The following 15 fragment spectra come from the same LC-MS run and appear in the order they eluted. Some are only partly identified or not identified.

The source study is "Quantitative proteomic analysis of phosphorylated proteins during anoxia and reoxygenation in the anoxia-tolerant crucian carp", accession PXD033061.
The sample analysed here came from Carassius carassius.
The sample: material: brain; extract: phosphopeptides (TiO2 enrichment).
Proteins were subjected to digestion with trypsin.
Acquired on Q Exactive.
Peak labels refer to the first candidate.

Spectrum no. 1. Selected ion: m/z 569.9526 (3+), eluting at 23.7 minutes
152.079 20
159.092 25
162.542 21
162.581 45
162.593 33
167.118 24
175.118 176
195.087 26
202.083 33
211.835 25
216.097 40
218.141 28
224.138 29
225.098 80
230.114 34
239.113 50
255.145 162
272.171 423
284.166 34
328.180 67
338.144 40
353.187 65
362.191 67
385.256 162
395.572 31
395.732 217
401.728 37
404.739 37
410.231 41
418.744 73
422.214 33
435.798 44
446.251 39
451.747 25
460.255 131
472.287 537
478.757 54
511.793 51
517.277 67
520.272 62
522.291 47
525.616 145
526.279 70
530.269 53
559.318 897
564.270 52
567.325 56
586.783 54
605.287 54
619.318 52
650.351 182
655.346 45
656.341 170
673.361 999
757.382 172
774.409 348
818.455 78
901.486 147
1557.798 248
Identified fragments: 175.118: y_1 | 202.083: NS internal | 216.097: TN internal | 225.098: HS internal | 239.113: TH internal | 255.145: y_2-NH3 | 272.171: y_2 | 284.166: b_5(2+) | 328.180: y_6-H2O(2+) | 362.191: b_7-H3PO4(2+) | 385.256: y_3 | 472.287: y_4 | 478.757: y_9-H3PO4(2+) | 526.279: b_10-H3PO4(2+) | 559.318: y_5 | 564.270: p-NH3(3+) | 567.325: b_5 | 655.346: y_6-H2O | 673.361: y_6 | 757.382: y_7-NH3 | 774.409: y_7
Sequence: KLTHSSS[Phospho]LTNSSIPR - tentative, 50% or KLTHSS[Phospho]SLTNSSIPR - tentative, 45%

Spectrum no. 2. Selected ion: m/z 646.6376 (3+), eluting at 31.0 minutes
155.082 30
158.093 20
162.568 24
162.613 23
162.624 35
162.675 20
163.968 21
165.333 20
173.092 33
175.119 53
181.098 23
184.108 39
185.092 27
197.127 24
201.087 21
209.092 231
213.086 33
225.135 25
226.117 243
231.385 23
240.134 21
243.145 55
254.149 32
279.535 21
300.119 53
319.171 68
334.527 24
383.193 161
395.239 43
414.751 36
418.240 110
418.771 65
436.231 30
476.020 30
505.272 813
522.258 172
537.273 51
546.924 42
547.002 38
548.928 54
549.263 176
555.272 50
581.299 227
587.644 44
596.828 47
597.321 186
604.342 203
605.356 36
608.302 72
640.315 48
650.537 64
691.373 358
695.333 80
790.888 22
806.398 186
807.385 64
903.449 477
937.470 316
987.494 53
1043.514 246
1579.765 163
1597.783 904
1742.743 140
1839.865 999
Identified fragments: 155.082: PG internal | 158.093: y_1-NH3 | 173.092: TA internal | 175.119: y_1 | 185.092: PD-CO internal | 213.086: PD internal | 225.135: b_2-H2O | 226.117: b_2-NH3 | 240.134: b_5-NH3(2+) | 243.145: b_2 | 254.149: PGV internal | 300.119: PDS internal | 319.171: y_3 | 383.193: PGVE internal | 418.240: y_4 | 505.272: y_5 | 522.258: y_11-H3PO4(2+) | 555.272: PGVETA internal | 604.342: y_6 | 608.302: b_6-NH3 | 691.373: y_7 | 806.398: y_8 | 903.449: y_9 | 937.470: b_10-H3PO4 | 1043.514: y_11-H3PO4 | 1597.783: y_17-H3PO4
Sequence: NKPGVETAGT[Phospho]PDSVSVSGR - fairly confident, 95%
Monoisotopic mass: 1936.8891 Da
Precursor error: +0.9 ppm

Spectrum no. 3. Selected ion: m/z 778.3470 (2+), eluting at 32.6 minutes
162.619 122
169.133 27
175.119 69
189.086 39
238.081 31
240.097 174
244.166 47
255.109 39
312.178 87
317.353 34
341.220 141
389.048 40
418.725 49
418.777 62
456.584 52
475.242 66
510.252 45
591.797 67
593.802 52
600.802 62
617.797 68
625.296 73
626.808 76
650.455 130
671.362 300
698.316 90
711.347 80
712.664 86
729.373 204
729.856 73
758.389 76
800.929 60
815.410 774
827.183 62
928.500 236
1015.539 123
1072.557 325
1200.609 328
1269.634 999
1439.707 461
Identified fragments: 175.119: y_1 | 189.086: b_2 | 312.178: y_2 | 475.242: y_3 | 591.797: y_11-H2O(2+) | 600.802: y_11(2+) | 671.362: y_5 | 729.373: p-H3PO4(2+) | 758.389: y_6 | 815.410: y_7 | 928.500: y_8 | 1015.539: y_9 | 1072.557: y_10 | 1200.609: y_11 | 1269.634: y_12-H3PO4
Sequence: STS[Phospho]QGSIGSPVYHR - fairly confident, 85% or S[Phospho]TSQGSIGSPVYHR - doubtful, 10%
Monoisotopic mass: 1554.6828 Da
Precursor error: -2.1 ppm

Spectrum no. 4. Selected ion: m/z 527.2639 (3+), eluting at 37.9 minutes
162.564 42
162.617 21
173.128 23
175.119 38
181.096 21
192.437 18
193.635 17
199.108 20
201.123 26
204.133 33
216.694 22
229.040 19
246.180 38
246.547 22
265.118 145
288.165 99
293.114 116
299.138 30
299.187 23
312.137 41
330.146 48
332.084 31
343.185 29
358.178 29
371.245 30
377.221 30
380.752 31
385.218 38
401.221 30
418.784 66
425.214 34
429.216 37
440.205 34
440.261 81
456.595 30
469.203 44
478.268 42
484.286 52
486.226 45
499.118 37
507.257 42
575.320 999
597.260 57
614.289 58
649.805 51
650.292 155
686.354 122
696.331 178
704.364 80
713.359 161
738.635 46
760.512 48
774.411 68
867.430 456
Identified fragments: 181.096: PT-H2O internal | 199.108: PT internal | 246.180: y_2 | 265.118: YE-CO internal | 288.165: y_5(2+) | 293.114: YE internal | 299.138: b_6-NH3(2+) | 312.137: PTM-H2O internal | 330.146: PTM internal | 377.221: y_3 | 385.218: KQAG internal | 425.214: y_7-H2O(2+) | 429.216: PTMV internal | 469.203: b_4-NH3 | 478.268: y_4 | 486.226: b_4 | 575.320: y_5 | 597.260: b_6-NH3 | 614.289: b_6 | 686.354: y_6-H2O | 696.331: b_7-NH3 | 704.364: y_6 | 713.359: b_7 | 867.430: y_7
Sequence: DNKQAGVYEPTMVK - confident, 99%
Monoisotopic mass: 1578.7712 Da
Precursor error: -0.8 ppm

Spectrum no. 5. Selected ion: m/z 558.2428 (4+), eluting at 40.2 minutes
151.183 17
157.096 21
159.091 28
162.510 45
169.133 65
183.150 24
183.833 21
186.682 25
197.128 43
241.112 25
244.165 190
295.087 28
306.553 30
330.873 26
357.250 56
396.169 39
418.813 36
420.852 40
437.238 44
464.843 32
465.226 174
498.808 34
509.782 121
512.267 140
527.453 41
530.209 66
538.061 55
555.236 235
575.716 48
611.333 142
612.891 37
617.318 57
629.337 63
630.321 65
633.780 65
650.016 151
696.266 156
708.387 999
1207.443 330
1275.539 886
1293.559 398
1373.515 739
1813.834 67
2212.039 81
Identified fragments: 169.133: PV-CO internal | 197.128: PV internal | 244.165: y_2 | 465.226: PVMH internal | 512.267: y_4 | 555.236: b_9-H3PO4(2+) | 575.716: b_8(2+) | 611.333: y_5 | 630.321: b_5-H3PO4 | 696.266: b_11(2+) | 708.387: y_6 | 1207.443: b_9 | 1293.559: b_11-H3PO4 | 1373.515: b_11-H2O
Sequence: [Gln->pyro-Glu]-QRRHS[Phospho]DFC[Carbamidomethyl]GPSMPVMHPK - fairly confident, 90%
Monoisotopic mass: 2228.9431 Da
Precursor error: -0.5 ppm

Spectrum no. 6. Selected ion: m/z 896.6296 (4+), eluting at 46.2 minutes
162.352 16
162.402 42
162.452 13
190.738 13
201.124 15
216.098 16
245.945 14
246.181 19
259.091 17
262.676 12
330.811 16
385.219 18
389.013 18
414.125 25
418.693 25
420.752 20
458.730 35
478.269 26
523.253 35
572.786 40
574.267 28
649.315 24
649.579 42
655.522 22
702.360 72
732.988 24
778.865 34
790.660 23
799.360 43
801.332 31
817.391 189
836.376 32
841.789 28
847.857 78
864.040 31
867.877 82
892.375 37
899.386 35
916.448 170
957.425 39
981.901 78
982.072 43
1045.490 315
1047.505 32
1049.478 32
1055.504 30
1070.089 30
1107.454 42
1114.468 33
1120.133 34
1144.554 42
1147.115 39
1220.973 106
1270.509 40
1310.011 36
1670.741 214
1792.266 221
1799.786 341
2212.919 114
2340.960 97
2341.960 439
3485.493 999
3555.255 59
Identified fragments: 246.181: y_2 | 259.091: EE internal | 385.219: b_3 | 458.730: y_8(2+) | 478.269: y_4 | 523.253: y_9(2+) | 572.786: y_10(2+) | 702.360: y_6 | 817.391: y_7 | 892.375: p-NH3(4+) | 916.448: y_8 | 957.425: b_15(2+) | 1045.490: y_9 | 1055.504: b_8 | 1144.554: y_10 | 1670.741: b_13 | 1799.786: b_14 | 2212.919: b_18-H3PO4 | 2341.960: b_19-H3PO4
Sequence: KQQEQQRELEEEDENS[Phospho]DDEVEVDSHTMVK - fairly confident, 90%
Monoisotopic mass: 3582.4941 Da
Precursor error: -1.3 ppm

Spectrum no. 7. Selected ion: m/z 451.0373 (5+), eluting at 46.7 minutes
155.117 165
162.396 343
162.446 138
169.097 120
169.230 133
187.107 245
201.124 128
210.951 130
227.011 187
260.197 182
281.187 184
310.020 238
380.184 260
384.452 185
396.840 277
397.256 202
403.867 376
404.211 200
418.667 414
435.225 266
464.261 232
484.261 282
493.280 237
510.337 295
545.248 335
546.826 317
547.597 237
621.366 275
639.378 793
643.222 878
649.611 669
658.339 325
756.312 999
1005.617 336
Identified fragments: 260.197: y_2 | 397.256: y_3 | 464.261: b_8(2+) | 484.261: y_9(2+) | 510.337: y_4 | 621.366: y_5-H2O | 639.378: y_5
Sequence: KEEELKAVQNDGGDVELHLK - fairly confident, 90%
Monoisotopic mass: 2250.1492 Da
Precursor error: +0.4 ppm

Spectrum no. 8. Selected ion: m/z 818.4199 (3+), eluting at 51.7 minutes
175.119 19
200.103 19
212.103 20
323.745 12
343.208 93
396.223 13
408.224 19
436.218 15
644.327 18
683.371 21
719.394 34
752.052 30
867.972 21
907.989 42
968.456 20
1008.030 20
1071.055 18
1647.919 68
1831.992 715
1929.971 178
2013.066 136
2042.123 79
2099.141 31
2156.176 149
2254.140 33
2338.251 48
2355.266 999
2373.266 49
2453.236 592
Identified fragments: 175.119: y_1 | 200.103: b_2 | 212.103: GGP internal | 343.208: y_3 | 683.371: y_14-H3PO4(2+) | 752.052: y_23(3+) | 867.972: y_18-H3PO4(2+) | 1647.919: y_17-H3PO4 | 1831.992: y_19-H3PO4 | 1929.971: y_19 | 2013.066: b_22-H3PO4 | 2042.123: y_21-H3PO4 | 2099.141: y_22-H3PO4 | 2156.176: y_23-H3PO4 | 2254.140: y_23 | 2453.236: p
Sequence: AQGGPLPSGPKPFAARPTAAAS[Phospho]PAR - leaning, 80% or AQGGPLPSGPKPFAARPT[Phospho]AAASPAR - doubtful, 5%

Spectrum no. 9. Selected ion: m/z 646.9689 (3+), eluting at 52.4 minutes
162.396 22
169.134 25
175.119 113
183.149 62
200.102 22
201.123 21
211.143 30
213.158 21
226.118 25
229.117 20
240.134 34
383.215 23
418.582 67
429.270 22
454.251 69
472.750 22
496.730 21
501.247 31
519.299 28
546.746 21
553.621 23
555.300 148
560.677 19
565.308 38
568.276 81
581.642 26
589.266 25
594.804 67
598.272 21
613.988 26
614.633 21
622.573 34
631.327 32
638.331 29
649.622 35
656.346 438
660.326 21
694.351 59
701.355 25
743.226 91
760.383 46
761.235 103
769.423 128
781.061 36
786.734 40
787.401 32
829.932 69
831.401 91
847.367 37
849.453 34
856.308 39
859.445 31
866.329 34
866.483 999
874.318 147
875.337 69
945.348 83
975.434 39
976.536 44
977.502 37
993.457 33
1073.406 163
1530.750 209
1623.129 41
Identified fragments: 175.119: y_1 | 183.149: PL-CO internal | 200.102: AQ internal | 201.123: SL internal | 211.143: PL internal | 226.118: QP internal | 383.215: y_3 | 454.251: y_4 | 555.300: y_5 | 638.331: y_6-H2O | 656.346: y_6 | 743.226: b_6-H2O | 761.235: b_6 | 769.423: y_7 | 849.453: y_8-NH3 | 856.308: b_7-H2O | 866.483: y_8 | 874.318: b_7 | 945.348: b_8 | 975.434: b_9-H3PO4 | 976.536: y_9-H2O | 1073.406: b_9
Sequence: KS[Phospho]SMC[Carbamidomethyl]SLAQPLTTAAHR - tentative, 60% or KSS[Phospho]MC[Carbamidomethyl]SLAQPLTTAAHR - doubtful, 30%

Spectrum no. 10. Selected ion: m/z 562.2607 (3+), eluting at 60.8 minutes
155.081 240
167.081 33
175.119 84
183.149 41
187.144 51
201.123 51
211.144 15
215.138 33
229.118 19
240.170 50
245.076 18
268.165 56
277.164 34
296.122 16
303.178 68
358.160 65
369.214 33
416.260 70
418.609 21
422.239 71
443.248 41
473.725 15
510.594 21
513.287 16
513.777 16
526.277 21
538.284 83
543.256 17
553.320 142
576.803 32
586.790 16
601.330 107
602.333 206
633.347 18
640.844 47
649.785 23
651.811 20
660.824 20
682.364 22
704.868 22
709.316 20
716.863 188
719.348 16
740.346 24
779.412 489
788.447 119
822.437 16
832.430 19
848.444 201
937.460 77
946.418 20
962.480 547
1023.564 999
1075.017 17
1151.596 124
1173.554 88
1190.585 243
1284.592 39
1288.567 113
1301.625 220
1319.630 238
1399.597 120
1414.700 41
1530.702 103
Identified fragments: 155.081: b_2 | 175.119: y_1 | 183.149: PL-CO internal | 201.123: DI-CO internal | 211.144: PL internal | 229.118: DI internal | 240.170: a_3 | 245.076: ED internal | 268.165: b_3 | 277.164: y_4(2+) | 303.178: y_2 | 358.160: LED internal | 416.260: y_3 | 538.284: y_9-H3PO4(2+) | 543.256: y_13(3+) | 553.320: y_4 | 682.364: y_5 | 709.316: y_11(2+) | 716.863: y_12-H3PO4(2+) | 779.412: y_6 | 848.444: y_7-H3PO4 | 946.418: y_7 | 962.480: y_8-H3PO4 | 1173.554: y_9 | 1190.585: y_10-H3PO4 | 1288.567: y_10 | 1319.630: y_11-H3PO4 | 1399.597: y_11-H2O | 1530.702: y_12
Sequence: GPLEDINS[Phospho]PEHIQR - confident, 99%
Monoisotopic mass: 1683.7618 Da
Precursor error: -0.9 ppm

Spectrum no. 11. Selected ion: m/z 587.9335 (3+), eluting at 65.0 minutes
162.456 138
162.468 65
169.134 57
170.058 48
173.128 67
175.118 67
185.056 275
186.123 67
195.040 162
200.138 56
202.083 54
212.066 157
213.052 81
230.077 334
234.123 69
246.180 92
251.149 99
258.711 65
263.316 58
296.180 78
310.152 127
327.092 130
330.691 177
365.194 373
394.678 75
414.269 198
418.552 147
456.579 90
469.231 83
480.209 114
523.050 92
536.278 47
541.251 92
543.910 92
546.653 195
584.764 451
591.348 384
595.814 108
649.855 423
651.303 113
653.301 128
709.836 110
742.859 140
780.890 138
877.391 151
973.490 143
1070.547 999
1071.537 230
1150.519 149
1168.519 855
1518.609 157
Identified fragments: 202.083: a_2 | 212.066: b_2-H2O | 213.052: b_2-NH3 | 230.077: b_2 | 246.180: y_2 | 251.149: LH internal | 296.180: y_5(2+) | 327.092: b_3-NH3 | 330.691: y_6-H3PO4(2+) | 365.194: NLH internal | 584.764: y_10(2+) | 591.348: y_5 | 653.301: y_11(2+) | 709.836: y_12(2+) | 973.490: y_9-H3PO4 | 1070.547: y_10-H3PO4 | 1150.519: y_10-H2O | 1168.519: y_10
Sequence: DNNLHPPSES[Phospho]PTFVK - fairly confident, 95% or DNNLHPPS[Phospho]ESPTFVK - doubtful, 5%
Monoisotopic mass: 1760.7771 Da
Precursor error: +0.9 ppm

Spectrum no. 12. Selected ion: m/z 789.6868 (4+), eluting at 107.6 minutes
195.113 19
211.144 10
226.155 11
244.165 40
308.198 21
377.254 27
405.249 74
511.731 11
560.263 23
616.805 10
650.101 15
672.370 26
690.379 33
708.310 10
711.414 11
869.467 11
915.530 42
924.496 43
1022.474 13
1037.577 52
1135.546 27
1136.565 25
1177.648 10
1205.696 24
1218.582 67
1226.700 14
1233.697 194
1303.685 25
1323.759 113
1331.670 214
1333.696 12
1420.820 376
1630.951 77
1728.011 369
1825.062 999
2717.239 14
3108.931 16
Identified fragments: 195.113: PP internal | 211.144: IP internal | 226.155: y_2-H2O | 244.165: y_2 | 308.198: PPL internal | 405.249: PPPL internal | 511.731: b_9(2+) | 616.805: b_11(2+) | 672.370: y_6-H2O | 690.379: y_6 | 708.310: b_6 | 915.530: y_8 | 924.496: b_9-H3PO4 | 1022.474: b_9 | 1037.577: b_10-H3PO4 | 1135.546: b_10 | 1226.700: y_11 | 1233.697: b_23(2+) | 1323.759: y_12 | 1331.670: b_12 | 1420.820: y_13 | 1630.951: y_15 | 1728.011: y_16 | 1825.062: y_17
Sequence: RAAS[Phospho]LEKADIPVPPPLPPPTLPKPSVYPK - fairly confident, 90%
Monoisotopic mass: 3154.7196 Da
Precursor error: -0.5 ppm

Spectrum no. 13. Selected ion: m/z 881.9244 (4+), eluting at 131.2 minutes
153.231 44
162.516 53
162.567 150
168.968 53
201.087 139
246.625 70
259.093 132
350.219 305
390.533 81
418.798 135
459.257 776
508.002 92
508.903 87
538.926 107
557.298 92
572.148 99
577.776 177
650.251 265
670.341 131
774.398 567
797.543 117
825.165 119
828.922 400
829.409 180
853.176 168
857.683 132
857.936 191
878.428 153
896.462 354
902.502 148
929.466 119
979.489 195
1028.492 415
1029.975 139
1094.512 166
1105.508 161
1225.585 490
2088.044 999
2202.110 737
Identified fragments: 201.087: EA internal | 259.093: EE internal | 350.219: b_3 | 459.257: y_5 | 557.298: y_11-H3PO4(2+) | 577.776: b_10(2+) | 774.398: y_8 | 828.922: y_16-H3PO4(2+) | 896.462: b_8 | 902.502: y_9 | 1028.492: y_19(2+) | 1225.585: b_11 | 2202.110: y_21-H3PO4
Sequence: VIHDNFGIEEALMTTVHAYTAT[Phospho]QKTVDGPSAK - leaning, 65% or VIHDNFGIEEALMTTVHAYT[Phospho]ATQKTVDGPSAK - doubtful, 20% or other - doubtful, 15%

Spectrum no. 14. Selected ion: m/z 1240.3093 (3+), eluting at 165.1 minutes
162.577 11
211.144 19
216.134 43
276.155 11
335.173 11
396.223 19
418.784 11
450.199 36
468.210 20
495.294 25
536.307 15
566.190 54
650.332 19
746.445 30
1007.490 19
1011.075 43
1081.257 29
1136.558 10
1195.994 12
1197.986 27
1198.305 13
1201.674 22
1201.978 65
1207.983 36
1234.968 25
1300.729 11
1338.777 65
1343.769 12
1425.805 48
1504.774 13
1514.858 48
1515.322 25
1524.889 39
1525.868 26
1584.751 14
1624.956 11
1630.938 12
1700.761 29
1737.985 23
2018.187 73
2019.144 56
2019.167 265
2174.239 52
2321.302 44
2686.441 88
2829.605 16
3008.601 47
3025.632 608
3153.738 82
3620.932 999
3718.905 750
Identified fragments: 276.155: y_2 | 396.223: PLAN internal | 468.210: b_5-H3PO4 | 495.294: PLANV internal | 536.307: y_4 | 566.190: b_5 | 746.445: y_6 | 1136.558: b_11-H3PO4 | 1338.777: y_11 | 1425.805: y_12 | 1524.889: y_13 | 1700.761: b_15 | 1737.985: y_15 | 2019.167: y_18 | 2686.441: y_24 | 3008.601: y_27-NH3 | 3025.632: y_27 | 3153.738: y_28 | 3718.905: p
Sequence: [Gln->pyro-Glu]-QS[Phospho]SLSKPLESNYFGVPLANVVSPERPIPLFIEK - tentative, 40% or [Gln->pyro-Glu]-QSS[Phospho]LSKPLESNYFGVPLANVVSPERPIPLFIEK - doubtful, 30% or [Gln->pyro-Glu]-QSSLS[Phospho]KPLESNYFGVPLANVVSPERPIPLFIEK - doubtful, 15% or other - doubtful, 15%

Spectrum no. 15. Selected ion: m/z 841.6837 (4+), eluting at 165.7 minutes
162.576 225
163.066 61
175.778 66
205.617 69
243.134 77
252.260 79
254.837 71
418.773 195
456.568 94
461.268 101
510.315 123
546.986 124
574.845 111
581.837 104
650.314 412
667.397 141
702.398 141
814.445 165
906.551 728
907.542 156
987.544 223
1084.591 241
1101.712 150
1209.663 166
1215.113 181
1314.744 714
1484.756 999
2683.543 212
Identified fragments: 461.268: y_4 | 906.551: b_8 | 987.544: y_9 | 1084.591: y_10 | 1484.756: y_14-H3PO4
Sequence: LPQFPPLILETTASATTPSFS[Phospho]PPQTTVTNVK - tentative, 45% or LPQFPPLILETTASATTPS[Phospho]FSPPQTTVTNVK - doubtful, 10% or other - tentative, 45%